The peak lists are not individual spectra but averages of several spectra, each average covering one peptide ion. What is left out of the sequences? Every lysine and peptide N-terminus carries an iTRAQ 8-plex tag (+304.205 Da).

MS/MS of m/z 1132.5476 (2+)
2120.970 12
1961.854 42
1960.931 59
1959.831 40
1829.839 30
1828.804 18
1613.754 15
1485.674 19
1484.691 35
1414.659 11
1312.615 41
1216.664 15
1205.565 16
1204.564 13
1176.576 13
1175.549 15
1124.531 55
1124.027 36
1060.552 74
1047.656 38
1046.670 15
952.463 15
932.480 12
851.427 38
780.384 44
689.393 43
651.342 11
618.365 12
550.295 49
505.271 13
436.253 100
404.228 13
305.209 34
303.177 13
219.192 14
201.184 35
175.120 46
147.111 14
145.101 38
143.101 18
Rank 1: MNTEATHDQNEALTTGAR
ID confidence: 99%
Formula: C84[13C]7H150N29[15N]O35S; Calculated mass: 2263.0806 Da; Explained intensity: 71%; Bond coverage: 15 of 17; Taxon: Escherichia coli; Order taken from the database: N10-E11, G16-A17
Ion assignments:
436.253	b1
1060.552	y10
1124.531	precursor-NH3++ isotope
550.295	b2
175.120	y1
780.384	b4
689.393	y7
1961.854	b15
1312.615	y12
851.427	b5
1124.027	precursor-NH3++
1484.691	y14
305.209	intact tag
1485.674	y14 isotope
1828.804	y17
1205.565	b8 isotope
952.463	b6
1613.754	y15
1175.549	y11
404.228	y4
303.177	y3
505.271	y5
1204.564	b8
1176.576	a8
618.365	y6
932.480	y9
651.342	b3

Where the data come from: This one is from Escherichia coli. Fragment ions were generated by HCD.